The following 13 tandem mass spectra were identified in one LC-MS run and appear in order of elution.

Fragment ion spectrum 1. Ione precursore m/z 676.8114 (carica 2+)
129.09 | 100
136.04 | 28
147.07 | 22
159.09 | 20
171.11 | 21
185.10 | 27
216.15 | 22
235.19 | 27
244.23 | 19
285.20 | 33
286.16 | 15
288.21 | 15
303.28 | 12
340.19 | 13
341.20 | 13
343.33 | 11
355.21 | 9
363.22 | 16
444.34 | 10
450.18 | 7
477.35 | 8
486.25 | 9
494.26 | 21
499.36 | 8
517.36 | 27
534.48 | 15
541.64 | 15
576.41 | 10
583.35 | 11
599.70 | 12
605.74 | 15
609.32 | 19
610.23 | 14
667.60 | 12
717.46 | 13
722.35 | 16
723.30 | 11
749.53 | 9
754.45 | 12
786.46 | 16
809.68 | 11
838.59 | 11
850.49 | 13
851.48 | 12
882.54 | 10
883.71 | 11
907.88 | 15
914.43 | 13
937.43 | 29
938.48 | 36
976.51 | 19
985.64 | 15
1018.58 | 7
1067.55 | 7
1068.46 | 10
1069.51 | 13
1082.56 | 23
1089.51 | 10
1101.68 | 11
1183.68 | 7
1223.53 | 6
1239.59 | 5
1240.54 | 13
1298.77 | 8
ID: LGNMSQIDMSEK (near certain)
Elemental formula: C54H93N15O21S2
Theoretical neutral mass: 1351.6112 Da
Backbone bonds with an ion: 10 of 11
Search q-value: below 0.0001
Observed mass: 1351.608 Da
Residues the ladder does not order: S10-E11
Peak identities:
  129.09 y1-H2O
  147.07 y1
  171.11 b2
  285.20 b3
  363.22 y3
  486.25 b5-NH3
  494.26 y4
  609.32 y5
  722.35 y6
  850.49 y7
  937.43 y8
  1068.46 y9
  1239.59 y11

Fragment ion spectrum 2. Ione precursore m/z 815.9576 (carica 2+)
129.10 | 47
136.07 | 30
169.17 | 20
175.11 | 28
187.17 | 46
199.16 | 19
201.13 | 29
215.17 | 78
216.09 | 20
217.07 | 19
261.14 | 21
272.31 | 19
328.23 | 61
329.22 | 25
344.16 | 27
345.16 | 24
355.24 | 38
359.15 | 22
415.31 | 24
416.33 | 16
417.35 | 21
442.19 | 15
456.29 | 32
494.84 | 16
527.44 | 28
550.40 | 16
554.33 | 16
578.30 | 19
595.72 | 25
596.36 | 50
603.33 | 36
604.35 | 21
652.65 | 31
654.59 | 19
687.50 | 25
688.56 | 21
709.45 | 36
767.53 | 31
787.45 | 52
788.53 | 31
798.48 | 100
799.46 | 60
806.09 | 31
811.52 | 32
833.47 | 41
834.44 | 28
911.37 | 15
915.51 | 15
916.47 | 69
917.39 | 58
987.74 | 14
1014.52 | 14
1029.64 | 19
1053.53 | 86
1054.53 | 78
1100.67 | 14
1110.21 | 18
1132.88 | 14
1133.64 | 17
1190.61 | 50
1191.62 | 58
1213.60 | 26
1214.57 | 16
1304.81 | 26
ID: TIIIHHEAIFPSPR (near certain)
Elemental formula: C76H119N21O19
Theoretical neutral mass: 1629.8991 Da
Backbone bonds with an ion: 12 of 13
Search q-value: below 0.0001
Observed mass: 1629.901 Da
Residues the ladder does not order: T1-I2
Peak identities:
  175.11 y1
  187.17 a2
  215.17 b2
  272.31 y2
  328.23 b3
  359.15 y3
  456.29 y4
  527.44 y9²⁺
  550.40 a5
  578.30 b5
  595.72 y10²⁺
  603.33 y5
  652.65 y11²⁺
  687.50 a6
  787.45 y7
  788.53 y7 iso1
  915.51 b8
  916.47 y8
  1053.53 y9
  1190.61 y10

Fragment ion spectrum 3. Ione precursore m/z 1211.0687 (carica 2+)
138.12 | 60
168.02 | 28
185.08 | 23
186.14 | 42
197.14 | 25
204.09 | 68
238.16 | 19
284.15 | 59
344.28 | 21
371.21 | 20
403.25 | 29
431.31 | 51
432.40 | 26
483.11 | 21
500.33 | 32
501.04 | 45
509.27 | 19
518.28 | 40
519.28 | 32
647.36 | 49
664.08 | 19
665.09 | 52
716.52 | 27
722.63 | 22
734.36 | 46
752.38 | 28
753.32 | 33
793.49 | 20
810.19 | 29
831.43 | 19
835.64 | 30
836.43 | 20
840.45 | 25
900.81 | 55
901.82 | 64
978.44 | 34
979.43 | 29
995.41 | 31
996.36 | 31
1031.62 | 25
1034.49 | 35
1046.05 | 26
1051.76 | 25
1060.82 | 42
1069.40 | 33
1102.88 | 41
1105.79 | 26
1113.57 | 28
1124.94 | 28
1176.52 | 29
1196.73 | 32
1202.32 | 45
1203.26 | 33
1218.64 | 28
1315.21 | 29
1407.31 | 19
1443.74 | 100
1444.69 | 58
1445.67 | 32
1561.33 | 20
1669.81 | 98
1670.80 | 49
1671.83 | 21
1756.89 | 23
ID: SPVFSFSPEPGAGDEARGGGSPTSK (very likely)
Elemental formula: C104H157N29O38
Theoretical neutral mass: 2420.1244 Da
Backbone bonds with an ion: 10 of 24
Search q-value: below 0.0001
Observed mass: 2420.123 Da
Residues the ladder does not order: S1-P2, P8-E9, P10-A12, G13-G20, P22-K25
Peak identities:
  168.02 b2-NH3
  185.08 b2
  284.15 b3
  403.25 a4
  431.31 b4
  500.33 b5-H2O
  518.28 b5
  519.28 y5
  647.36 b6-H2O
  722.63 y16²⁺
  734.36 b7-H2O
  752.38 b7
  831.43 b8-H2O
  835.64 y18²⁺
  978.44 b9
  995.41 b21²⁺
  1069.40 y22²⁺
  1202.32 parent-H2O²⁺
  1218.64 y13
  1443.74 y16
  1444.69 y16 iso1
  1669.81 y18
  1670.80 y18 iso1
  1756.89 y19

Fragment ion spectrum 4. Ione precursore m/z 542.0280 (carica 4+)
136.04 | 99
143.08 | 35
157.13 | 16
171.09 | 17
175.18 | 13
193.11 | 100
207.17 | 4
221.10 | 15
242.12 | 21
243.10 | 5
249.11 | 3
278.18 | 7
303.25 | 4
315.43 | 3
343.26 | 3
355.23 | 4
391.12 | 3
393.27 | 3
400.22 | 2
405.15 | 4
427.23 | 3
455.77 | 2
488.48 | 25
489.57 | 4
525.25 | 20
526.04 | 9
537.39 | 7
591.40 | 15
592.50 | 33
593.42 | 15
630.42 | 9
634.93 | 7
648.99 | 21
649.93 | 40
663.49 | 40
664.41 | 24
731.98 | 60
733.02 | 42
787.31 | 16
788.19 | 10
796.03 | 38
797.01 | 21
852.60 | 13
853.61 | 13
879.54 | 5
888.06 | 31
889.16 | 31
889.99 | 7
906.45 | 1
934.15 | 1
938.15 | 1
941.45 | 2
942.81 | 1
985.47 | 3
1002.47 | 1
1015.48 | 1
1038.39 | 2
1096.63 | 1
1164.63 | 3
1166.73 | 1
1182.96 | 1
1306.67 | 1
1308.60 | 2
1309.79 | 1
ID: GYGIALQHGSPYRDLFSQR (near certain)
Elemental formula: C97H145N29O28
Theoretical neutral mass: 2164.0814 Da
Backbone bonds with an ion: 12 of 18
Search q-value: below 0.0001
Observed mass: 2164.083 Da
Residues the ladder does not order: G1-Y2, P11-L15, F16-S17
Peak identities:
  136.04 immonium Y
  157.13 y1-H2O
  175.18 y1
  193.11 a2
  221.10 b2
  278.18 b3
  303.25 y2
  391.12 b4
  488.48 y12³⁺
  537.39 y4
  591.40 y9²⁺
  592.50 y15³⁺
  630.42 y16³⁺
  634.93 y10²⁺
  648.99 y17³⁺
  663.49 y11²⁺
  731.98 y12²⁺
  787.31 y13-H2O²⁺ or y13-NH3²⁺
  796.03 y13²⁺
  852.60 y14²⁺
  888.06 y15²⁺
  1164.63 y9-NH3

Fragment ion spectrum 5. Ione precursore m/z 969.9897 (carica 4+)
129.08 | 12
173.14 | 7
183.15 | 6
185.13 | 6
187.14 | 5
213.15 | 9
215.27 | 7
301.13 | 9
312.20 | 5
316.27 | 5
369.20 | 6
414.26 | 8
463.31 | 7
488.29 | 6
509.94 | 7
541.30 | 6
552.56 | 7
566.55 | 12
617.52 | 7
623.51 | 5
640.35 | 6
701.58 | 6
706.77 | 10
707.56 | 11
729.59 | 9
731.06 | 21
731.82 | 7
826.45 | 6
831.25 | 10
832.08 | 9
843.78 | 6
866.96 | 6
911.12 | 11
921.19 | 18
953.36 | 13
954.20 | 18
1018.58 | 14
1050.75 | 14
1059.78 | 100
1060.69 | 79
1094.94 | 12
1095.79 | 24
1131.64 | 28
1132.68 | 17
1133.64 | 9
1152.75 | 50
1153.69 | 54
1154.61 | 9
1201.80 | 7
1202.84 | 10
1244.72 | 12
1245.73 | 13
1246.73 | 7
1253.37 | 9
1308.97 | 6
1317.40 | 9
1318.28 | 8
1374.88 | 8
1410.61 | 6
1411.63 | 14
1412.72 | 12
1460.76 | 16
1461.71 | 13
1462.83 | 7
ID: KVFIEETGNLIETVDAPDSSATVPESDRATAAVGTGTK (very likely)
Elemental formula: C165H270N44O63
Theoretical neutral mass: 3875.9276 Da
Backbone bonds with an ion: 12 of 37
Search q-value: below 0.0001
Observed mass: 3875.930 Da
Residues the ladder does not order: K1-I4, E6-N9, E12-V14, P17-D18, S19-A21, T22-V23, P24-V33, G34-K38
Peak identities:
  129.08 y1-H2O
  463.31 y5
  488.29 b4
  509.94 b9²⁺
  566.55 b10²⁺
  617.52 b5
  706.77 y22³⁺
  731.06 y15²⁺
  831.25 y17²⁺
  953.36 y20²⁺
  1018.58 b9
  1050.75 y22-H2O²⁺
  1059.78 y22²⁺
  1094.94 y23²⁺
  1131.64 b10
  1132.68 b10 iso1
  1152.75 y24²⁺
  1244.72 b11
  1317.40 y27²⁺
  1460.76 y15
  1461.71 y15 iso1

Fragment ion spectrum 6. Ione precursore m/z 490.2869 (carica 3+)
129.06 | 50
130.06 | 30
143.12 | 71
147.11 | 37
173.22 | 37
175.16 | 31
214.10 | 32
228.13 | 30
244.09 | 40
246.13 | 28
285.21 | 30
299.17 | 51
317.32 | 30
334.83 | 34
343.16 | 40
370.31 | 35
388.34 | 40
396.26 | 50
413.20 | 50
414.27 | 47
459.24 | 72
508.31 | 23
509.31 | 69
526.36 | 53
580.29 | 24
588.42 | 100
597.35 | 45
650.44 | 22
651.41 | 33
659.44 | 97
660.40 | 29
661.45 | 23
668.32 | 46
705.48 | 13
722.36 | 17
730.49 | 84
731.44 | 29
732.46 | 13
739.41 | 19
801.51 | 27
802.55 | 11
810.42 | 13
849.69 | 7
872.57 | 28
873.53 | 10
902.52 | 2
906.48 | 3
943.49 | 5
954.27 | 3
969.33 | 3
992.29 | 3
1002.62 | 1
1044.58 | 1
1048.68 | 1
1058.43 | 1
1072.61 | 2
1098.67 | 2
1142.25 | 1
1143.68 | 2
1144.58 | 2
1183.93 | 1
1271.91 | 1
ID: QGLNLAAAAAVTAAVK (near certain)
Elemental formula: C64H113N19O20
Theoretical neutral mass: 1467.8409 Da
Backbone bonds with an ion: 12 of 15
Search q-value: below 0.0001
Observed mass: 1467.839 Da
Residues the ladder does not order: Q1-L3, V11-T12
Peak identities:
  129.06 y1-H2O
  147.11 y1
  228.13 y2-H2O
  246.13 y2
  299.17 b3
  317.32 y3
  370.31 b8²⁺ or y4-H2O
  388.34 y4
  413.20 b4
  508.31 b5-H2O
  509.31 b5-NH3
  526.36 b5
  580.29 b6-NH3
  588.42 y6
  597.35 b6
  650.44 b7-H2O
  651.41 b7-NH3
  659.44 y7
  660.40 y7 iso1
  668.32 b7
  722.36 b8-NH3
  730.49 y8
  731.44 y8 iso1
  739.41 b8
  801.51 y9
  802.55 y9 iso1
  810.42 b9
  872.57 y10
  873.53 y10 iso1
  943.49 y11

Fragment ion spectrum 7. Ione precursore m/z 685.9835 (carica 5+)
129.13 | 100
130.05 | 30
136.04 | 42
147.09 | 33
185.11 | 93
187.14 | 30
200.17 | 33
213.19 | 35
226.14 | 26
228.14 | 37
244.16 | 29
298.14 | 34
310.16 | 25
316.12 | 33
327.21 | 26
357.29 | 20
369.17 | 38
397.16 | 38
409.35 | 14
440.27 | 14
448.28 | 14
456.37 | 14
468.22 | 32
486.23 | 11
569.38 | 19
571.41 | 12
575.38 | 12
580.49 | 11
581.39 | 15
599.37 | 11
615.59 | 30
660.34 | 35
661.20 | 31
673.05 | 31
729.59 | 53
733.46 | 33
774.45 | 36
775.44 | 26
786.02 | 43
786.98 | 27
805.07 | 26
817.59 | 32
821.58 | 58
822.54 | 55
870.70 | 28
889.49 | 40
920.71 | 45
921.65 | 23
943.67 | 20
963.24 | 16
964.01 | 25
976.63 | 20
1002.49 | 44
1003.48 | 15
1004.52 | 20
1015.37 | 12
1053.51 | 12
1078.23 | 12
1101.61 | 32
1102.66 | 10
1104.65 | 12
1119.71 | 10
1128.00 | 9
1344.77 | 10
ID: VLNIVKPNVGHFRELYESILQKDPQVVYK (very likely)
Elemental formula: C159H253N41O43
Theoretical neutral mass: 3424.8871 Da
Backbone bonds with an ion: 11 of 28
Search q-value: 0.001
Observed mass: 3424.881 Da
Residues the ladder does not order: V1-L2, P7-H11, F12-L20, Q21-D23, P24-V26
Peak identities:
  129.13 y1-H2O
  136.04 immonium Y
  147.09 y1
  185.11 a2
  213.19 b2
  310.16 y2
  327.21 b3
  409.35 y3
  440.27 b4
  733.46 y6
  817.59 b21³⁺ or y20³⁺
  920.71 y23³⁺
  963.24 y24³⁺
  976.63 y8 or y16²⁺
  1104.65 y9
  1128.00 y18²⁺

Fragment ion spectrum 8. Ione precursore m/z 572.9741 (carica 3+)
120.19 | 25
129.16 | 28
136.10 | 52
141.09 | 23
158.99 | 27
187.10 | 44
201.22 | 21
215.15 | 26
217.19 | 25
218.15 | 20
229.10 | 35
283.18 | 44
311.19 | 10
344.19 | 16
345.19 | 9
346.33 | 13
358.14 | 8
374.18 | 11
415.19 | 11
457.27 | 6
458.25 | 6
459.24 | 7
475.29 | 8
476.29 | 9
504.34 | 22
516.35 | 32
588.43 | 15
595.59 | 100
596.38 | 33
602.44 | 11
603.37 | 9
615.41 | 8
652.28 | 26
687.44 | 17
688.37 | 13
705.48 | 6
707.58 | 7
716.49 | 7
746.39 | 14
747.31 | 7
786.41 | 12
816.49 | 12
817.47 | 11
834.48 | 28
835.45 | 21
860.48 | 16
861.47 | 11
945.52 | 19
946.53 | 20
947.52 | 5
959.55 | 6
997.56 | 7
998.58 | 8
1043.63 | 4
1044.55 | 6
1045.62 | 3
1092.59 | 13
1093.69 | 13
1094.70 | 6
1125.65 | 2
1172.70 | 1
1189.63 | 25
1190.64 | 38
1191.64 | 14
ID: ADVEIPFEEVLEKAK (near certain)
Elemental formula: C78H125N17O26
Theoretical neutral mass: 1715.8982 Da
Backbone bonds with an ion: 12 of 14
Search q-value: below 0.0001
Observed mass: 1715.900 Da
Residues the ladder does not order: A1-D2, A14-K15
Peak identities:
  120.19 immonium F
  129.16 y1-H2O
  158.99 a2
  187.10 b2
  201.22 y2-NH3
  218.15 y2
  344.19 y6²⁺
  346.33 y3
  415.19 b4
  457.27 y4-H2O
  475.29 y4
  588.43 y5
  595.59 y10²⁺
  652.28 y11²⁺
  687.44 y6
  707.58 y12-H2O²⁺
  716.49 y12²⁺
  816.49 y7
  945.52 y8
  1092.59 y9
  1189.63 y10

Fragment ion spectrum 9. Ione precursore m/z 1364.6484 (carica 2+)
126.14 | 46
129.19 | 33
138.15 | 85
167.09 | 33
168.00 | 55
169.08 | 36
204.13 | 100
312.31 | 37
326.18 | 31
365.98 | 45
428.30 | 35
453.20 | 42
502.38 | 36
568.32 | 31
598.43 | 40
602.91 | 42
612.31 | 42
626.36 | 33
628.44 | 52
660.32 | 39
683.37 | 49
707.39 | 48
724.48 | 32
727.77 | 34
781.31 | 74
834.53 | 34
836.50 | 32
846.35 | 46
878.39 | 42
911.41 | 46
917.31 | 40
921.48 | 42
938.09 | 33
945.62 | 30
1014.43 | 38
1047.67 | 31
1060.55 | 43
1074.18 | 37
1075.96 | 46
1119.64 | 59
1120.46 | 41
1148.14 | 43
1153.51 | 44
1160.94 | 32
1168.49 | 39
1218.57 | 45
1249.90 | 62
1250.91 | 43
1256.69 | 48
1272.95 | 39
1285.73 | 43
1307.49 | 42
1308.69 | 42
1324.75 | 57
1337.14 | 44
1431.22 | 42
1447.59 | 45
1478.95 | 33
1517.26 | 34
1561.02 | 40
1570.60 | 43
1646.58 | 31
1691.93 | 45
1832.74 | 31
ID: THSAITLGDWSDPLDPDAEAQAVYR (very likely)
Elemental formula: C119H178N32O42
Theoretical neutral mass: 2727.2776 Da
Backbone bonds with an ion: 8 of 24
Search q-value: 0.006
Observed mass: 2727.282 Da
Residues the ladder does not order: T1-S3, A4-L7, S11-D15, P16-A18, A20-R25
Peak identities:
  326.18 b3
  707.39 y6
  724.48 b7
  781.31 b8
  836.50 y7
  878.39 b9-H2O
  1119.64 y10
  1120.46 y10 iso1
  1646.58 y15
  1832.74 y16

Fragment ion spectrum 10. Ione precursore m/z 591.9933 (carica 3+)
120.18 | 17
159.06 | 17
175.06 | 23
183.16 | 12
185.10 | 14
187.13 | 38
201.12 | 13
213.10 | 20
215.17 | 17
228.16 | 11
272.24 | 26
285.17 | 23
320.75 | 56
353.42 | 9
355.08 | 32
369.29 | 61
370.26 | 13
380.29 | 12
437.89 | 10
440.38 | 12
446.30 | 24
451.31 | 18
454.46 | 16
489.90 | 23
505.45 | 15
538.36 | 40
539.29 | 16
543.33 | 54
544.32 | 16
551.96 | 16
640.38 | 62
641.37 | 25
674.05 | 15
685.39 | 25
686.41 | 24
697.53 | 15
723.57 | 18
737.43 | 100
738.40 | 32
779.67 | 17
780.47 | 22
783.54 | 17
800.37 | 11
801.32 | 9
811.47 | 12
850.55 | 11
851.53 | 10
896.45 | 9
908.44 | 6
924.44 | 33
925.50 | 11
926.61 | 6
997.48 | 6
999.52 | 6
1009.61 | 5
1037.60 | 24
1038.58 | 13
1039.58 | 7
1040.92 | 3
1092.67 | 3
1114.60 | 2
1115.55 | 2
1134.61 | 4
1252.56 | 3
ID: GGLGLLEHFLPPPPSSR (near certain)
Elemental formula: C82H128N22O22
Theoretical neutral mass: 1772.9574 Da
Backbone bonds with an ion: 8 of 16
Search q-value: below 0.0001
Observed mass: 1772.958 Da
Residues the ladder does not order: G1-L3, L5-H8, P14-S16
Peak identities:
  120.18 immonium F
  175.06 y1
  228.16 b3
  272.24 y5²⁺
  285.17 b4
  320.75 y6²⁺ or b7²⁺
  369.29 y7²⁺
  380.29 b5-H2O or b8-H2O²⁺
  446.30 y4
  543.33 y5
  544.32 y5 iso1
  640.38 y6 or b7
  737.43 y7
  738.40 y7 iso1
  800.37 b16²⁺
  850.55 y8
  924.44 b9
  925.50 b9 iso1
  997.48 y9
  1009.61 a10
  1037.60 b10
  1038.58 b10 iso1

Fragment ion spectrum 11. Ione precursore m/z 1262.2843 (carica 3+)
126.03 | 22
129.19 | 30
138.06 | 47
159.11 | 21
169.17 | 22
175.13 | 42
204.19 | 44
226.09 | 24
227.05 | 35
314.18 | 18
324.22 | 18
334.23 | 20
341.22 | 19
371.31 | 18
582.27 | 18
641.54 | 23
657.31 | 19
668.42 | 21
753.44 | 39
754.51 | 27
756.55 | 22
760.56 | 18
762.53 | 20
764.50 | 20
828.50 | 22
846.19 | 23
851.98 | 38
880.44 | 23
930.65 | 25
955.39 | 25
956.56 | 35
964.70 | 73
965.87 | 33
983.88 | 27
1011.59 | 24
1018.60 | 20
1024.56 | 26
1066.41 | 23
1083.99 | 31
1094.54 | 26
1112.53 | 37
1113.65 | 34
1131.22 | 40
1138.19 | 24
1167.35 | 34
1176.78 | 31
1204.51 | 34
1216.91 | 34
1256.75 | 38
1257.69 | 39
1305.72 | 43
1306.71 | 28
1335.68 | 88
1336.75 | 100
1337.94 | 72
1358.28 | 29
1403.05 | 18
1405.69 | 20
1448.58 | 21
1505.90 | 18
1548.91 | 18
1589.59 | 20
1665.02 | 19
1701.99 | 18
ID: VNKEDTSPKLPPLNSETGGNSANVPDLMDEFIAER (very likely)
Elemental formula: C161H258N44O59S
Theoretical neutral mass: 3783.8261 Da
Backbone bonds with an ion: 7 of 34
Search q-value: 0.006
Observed mass: 3783.831 Da
Residues the ladder does not order: V1-L10, P11-E16, T17-S21, N23-V24, P25-D29, E30-E34
Peak identities:
  175.13 y1
  314.18 a3
  324.22 b3-H2O
  668.42 y11²⁺
  764.50 y6
  930.65 y17-H2O²⁺
  1018.60 y19²⁺
  1083.99 b21²⁺
  1094.54 b10-H2O
  1112.53 b10
  1167.35 b23-H2O²⁺
  1204.51 b34³⁺
  1335.68 y11
  1505.90 a14 or y28²⁺
  1548.91 y13

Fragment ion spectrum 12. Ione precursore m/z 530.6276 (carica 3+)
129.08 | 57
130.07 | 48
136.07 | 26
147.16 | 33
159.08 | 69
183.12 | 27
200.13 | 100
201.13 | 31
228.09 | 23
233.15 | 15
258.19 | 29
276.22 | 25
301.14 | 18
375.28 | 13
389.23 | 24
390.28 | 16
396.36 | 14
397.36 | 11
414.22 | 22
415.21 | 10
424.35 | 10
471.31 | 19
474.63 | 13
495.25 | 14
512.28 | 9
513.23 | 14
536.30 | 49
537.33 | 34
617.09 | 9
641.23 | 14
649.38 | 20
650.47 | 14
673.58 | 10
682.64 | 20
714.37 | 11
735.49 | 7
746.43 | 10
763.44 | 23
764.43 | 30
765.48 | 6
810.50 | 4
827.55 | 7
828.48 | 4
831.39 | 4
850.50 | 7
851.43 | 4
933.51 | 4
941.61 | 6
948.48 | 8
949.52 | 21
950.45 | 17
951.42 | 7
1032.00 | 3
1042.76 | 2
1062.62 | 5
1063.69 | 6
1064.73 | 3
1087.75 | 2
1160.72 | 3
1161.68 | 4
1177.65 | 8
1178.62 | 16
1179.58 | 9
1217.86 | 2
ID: NLGKDIWNIFLEK (near certain)
Elemental formula: C75H116N18O20
Theoretical neutral mass: 1588.8613 Da
Backbone bonds with an ion: 10 of 12
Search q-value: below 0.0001
Observed mass: 1588.861 Da
Residues the ladder does not order: N1-L2, G3-K4
Peak identities:
  129.08 y1-H2O
  147.16 y1
  159.08 immonium W
  200.13 a2
  228.09 b2
  258.19 y2-H2O
  276.22 y2
  389.23 y3
  414.22 b7²⁺
  471.31 b8²⁺
  536.30 y4
  641.23 b6
  649.38 y5
  746.43 y6-NH3
  763.44 y6
  810.50 b7-NH3
  827.55 b7
  828.48 b7 iso1
  941.61 b8
  949.52 y7
  1062.62 y8
  1177.65 y9

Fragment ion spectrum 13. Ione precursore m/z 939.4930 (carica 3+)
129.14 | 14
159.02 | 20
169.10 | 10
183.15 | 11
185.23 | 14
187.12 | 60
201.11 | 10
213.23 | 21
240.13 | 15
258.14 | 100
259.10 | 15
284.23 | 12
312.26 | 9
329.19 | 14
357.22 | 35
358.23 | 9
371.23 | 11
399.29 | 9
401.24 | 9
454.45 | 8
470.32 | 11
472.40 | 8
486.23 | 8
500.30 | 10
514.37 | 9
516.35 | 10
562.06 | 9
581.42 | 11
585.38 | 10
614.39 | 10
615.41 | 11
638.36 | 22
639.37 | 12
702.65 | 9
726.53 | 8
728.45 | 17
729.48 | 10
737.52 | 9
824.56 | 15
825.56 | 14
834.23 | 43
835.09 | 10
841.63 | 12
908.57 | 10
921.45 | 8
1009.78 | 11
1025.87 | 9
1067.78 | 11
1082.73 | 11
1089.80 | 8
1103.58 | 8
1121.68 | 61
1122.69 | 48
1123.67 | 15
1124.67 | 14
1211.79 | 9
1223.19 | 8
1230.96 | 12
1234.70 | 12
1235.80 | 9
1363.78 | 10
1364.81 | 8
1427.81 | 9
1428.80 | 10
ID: DAAVLDVDGLDIQQELPSLSVGPSLHK (near certain)
Elemental formula: C123H202N32O43
Theoretical neutral mass: 2815.4604 Da
Backbone bonds with an ion: 14 of 26
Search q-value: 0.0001
Observed mass: 2815.457 Da
Residues the ladder does not order: D1-A2, V7-D8, G9-Q14, P17-L19, P23-L25, H26-K27
Peak identities:
  129.14 y1-H2O
  159.02 a2
  169.10 b2-H2O
  187.12 b2
  240.13 b3-H2O
  258.14 b3
  284.23 y2
  329.19 a4
  357.22 b4
  358.23 b4 iso1
  470.32 b5
  581.42 y5
  585.38 b6
  638.36 y6
  737.52 y7
  824.56 y8
  1009.78 y19²⁺
  1121.68 y11
  1122.69 y11 iso1
  1230.96 y23²⁺
  1234.70 y12
  1235.80 y12 iso1
  1363.78 y13
  1364.81 y13 iso1

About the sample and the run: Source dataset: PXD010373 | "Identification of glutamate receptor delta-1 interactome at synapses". Organism: Mus musculus. The sample: strain: Swiss; material: brain synaptic membrane fraction; time: postnatal day 15; extract: immunoprecipitation, on-bead tryptic digest. The protein sample was treated with trypsin for digestion. Instrument: Orbitrap Fusion Lumos, HCD. Fragment masses are of low resolution, good to about 0.5 m/z.